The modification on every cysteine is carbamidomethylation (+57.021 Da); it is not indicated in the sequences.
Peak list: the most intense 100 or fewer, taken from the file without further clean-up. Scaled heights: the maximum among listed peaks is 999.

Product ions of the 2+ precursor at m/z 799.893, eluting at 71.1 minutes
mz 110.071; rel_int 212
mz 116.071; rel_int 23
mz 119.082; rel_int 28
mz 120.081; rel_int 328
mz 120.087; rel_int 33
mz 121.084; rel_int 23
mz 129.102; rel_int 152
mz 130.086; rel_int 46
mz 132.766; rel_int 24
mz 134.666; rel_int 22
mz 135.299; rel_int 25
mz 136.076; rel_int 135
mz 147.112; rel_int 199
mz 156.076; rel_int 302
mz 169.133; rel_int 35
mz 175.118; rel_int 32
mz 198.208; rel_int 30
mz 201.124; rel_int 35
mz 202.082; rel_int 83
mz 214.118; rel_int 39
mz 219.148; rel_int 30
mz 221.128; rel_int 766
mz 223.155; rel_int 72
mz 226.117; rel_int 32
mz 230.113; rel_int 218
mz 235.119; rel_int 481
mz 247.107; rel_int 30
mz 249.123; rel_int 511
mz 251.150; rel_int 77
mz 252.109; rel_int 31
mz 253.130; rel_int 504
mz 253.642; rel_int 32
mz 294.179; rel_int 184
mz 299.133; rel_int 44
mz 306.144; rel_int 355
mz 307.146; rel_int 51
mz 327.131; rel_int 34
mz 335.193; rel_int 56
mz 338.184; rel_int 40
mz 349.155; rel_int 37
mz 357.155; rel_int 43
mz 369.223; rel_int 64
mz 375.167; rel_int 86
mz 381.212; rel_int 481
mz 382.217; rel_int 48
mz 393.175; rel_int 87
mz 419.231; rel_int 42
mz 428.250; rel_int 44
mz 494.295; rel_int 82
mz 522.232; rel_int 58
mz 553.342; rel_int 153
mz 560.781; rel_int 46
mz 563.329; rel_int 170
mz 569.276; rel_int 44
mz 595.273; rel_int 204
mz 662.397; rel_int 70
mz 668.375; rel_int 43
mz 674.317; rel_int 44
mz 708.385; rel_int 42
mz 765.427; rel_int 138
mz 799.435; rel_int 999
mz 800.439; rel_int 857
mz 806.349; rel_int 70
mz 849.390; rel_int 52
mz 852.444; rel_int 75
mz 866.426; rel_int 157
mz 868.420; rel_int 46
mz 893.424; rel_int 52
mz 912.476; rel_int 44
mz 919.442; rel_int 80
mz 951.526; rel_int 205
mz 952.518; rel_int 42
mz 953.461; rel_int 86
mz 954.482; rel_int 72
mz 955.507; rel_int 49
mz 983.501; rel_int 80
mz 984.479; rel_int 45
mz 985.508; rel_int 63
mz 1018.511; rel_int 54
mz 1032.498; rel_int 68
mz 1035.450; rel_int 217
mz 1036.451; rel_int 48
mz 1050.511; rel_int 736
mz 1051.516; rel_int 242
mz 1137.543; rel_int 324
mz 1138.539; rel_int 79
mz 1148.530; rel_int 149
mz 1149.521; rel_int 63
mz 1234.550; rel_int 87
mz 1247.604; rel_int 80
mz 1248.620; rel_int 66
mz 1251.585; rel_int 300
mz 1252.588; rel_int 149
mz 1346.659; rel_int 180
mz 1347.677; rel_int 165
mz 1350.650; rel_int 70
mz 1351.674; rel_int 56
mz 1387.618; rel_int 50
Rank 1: TFVNSPSGTLMESTK
Certainty: secure
PTMs: none
Intensity explained: 34%
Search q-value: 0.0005
Organism: Mytilus edulis
Ions assigned:
a_2 221.128
y_10 1050.511
b_2 249.123
imm F 120.081
y_11 1137.543
y_12 1251.585
y_10 13C 1051.516
y_5 595.273
y_1 147.112
y_8 866.426
y_1-H2O 129.102
y_12 13C 1252.588
y_12-NH3 1234.550
y_9 953.461
y_11 13C 1138.539
y_13 1350.650
y_10-H2O 1032.498
y_3 335.193
y_1-NH3 130.086
y_11++ 569.276
int(NSP) 299.133
imm F 13C 121.084

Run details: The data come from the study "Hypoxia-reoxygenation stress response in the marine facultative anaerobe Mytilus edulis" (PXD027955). The biological material was derived from Mytilus edulis. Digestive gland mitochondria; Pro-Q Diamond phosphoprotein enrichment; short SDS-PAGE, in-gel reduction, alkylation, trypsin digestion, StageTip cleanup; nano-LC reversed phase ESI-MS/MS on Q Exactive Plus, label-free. Sample conditions: material: digestive gland mitochondria; extract: phosphoprotein enrichment; treatment: normoxic control. For digestion, trypsin was used.